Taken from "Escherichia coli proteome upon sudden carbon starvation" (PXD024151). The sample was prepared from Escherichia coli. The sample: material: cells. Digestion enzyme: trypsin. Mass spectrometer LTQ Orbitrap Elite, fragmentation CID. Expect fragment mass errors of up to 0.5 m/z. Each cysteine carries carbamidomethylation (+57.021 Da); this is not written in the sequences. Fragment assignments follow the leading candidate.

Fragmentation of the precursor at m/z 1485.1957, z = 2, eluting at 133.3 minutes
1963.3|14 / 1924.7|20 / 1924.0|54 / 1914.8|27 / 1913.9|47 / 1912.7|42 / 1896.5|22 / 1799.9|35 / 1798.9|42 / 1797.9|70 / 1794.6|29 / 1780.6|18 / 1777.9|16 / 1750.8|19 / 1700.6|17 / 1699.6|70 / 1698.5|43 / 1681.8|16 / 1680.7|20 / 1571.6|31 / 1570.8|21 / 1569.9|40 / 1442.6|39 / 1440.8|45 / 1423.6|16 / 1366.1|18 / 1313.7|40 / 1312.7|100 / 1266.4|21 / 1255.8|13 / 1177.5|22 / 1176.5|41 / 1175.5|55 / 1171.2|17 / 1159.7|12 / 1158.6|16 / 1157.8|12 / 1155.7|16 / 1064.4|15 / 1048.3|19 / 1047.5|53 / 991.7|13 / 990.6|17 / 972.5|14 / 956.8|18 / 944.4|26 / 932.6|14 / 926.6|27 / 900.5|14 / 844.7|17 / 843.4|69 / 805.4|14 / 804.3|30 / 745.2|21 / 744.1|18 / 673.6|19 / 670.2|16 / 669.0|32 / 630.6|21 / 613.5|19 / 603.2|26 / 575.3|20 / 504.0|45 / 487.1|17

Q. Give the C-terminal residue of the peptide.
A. Arginine, written R.

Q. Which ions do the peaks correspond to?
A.
mz,ion
673.6,y6
744.1,b6
804.3,y7
805.4,y7 M+1
843.4,b7
926.6,b8-H2O
944.4,b8
956.8,y17^2+
972.5,y9-H2O
990.6,y9
991.7,y9 M+1
1047.5,y10
1048.3,y10 M+1
1155.7,b10-NH3
1158.6,y11-NH3
1159.7,y11-NH3 M+1
1175.5,y11
1176.5,y11 M+1
1312.7,y12
1313.7,y12 M+1
1423.6,y13-NH3
1440.8,y13
1569.9,y14
1570.8,y14 M+1
1680.7,y15-H2O
1681.8,y15-H2O M+1
1698.5,y15
1794.6,b15
1797.9,y16
1798.9,y16 M+1
1912.7,y17

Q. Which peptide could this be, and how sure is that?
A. (pyro)-QEPYENVTLDVEEQHQGSVMQALGER [0.99]

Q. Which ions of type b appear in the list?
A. b6, b7, b8 and b15.

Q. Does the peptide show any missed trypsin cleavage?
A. No missed cleavages.

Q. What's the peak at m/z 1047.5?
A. The ion at m/z 1047.5 is y10, corresponding to the last 10 residues (GSVMQALGER), charge 1+.